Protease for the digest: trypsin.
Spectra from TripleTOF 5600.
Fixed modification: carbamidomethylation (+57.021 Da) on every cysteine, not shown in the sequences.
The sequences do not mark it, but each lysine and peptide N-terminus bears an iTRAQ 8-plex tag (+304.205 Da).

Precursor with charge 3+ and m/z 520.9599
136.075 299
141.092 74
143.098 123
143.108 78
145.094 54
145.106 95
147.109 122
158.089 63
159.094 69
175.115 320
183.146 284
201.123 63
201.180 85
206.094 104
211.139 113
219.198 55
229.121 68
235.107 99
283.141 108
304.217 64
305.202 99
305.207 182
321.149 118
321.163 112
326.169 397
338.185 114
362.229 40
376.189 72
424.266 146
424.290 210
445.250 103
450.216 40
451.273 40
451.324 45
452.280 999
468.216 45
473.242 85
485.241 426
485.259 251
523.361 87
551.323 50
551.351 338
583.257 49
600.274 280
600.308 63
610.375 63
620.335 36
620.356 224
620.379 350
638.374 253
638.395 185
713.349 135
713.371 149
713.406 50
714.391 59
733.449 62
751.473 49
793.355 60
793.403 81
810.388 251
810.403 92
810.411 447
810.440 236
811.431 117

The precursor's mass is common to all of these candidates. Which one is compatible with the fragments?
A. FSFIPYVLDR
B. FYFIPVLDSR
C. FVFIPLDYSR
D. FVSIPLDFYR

(D)

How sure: near certain, 99%
Labelled peaks: Imm-Y at 136.075 | internal SI at 201.123 | internal LD at 229.121 | y2 at 338.185 | internal LDF at 376.189 | a1 at 424.290 | b1 at 452.280 | y3-NH3 at 468.216 | internal PLDF at 473.242 | y3 at 485.259 | a2 at 523.361 | b2 at 551.351 | y4-NH3 at 583.257 | y4 at 600.274 | a3 at 610.375 | b3-H2O at 620.379 | b3 at 638.374 | y5 at 713.371 | b4-H2O at 733.449 | b4 at 751.473 | y6-NH3 at 793.403 | y6 at 810.411